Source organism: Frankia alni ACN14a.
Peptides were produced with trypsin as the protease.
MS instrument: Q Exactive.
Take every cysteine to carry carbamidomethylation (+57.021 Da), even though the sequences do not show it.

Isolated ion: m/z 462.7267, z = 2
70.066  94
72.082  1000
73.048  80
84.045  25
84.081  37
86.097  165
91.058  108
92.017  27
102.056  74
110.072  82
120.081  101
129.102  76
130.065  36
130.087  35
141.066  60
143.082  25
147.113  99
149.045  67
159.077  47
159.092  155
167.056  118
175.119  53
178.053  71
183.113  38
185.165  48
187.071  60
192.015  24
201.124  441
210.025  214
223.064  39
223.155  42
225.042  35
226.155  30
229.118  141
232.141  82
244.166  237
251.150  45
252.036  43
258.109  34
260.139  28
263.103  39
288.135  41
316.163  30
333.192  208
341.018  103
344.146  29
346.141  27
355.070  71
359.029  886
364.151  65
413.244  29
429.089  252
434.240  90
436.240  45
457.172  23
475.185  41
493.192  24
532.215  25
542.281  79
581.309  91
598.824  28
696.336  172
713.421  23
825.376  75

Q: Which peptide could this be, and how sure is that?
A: VEDFTWK 0.99

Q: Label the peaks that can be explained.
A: 147.113 [y1], 333.192 [y2], 434.240 [y3], 581.309 [y4], 696.336 [y5], 825.376 [y6], 229.118 [b2], 344.146 [b3], 129.102 [y1-H2O], 130.087 [y1-NH3], 316.163 [y2-NH3], 201.124 [a2], 346.141 [int. DFT-H2O], 364.151 [int. DFT], 493.192 [int. EDFT], 72.082 [V immonium], 84.045 [E-H2O immonium], 84.081 [K-NH3 immonium], 102.056 [E immonium], 120.081 [F immonium], 159.092 [W immonium]

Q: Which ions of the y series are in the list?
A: y1, y2, y3, y4, y5 and y6.

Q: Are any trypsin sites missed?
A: It has none.

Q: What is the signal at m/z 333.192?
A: m/z 333.192 is labelled y2, which refers to the last 2 residues (WK), charge 1+.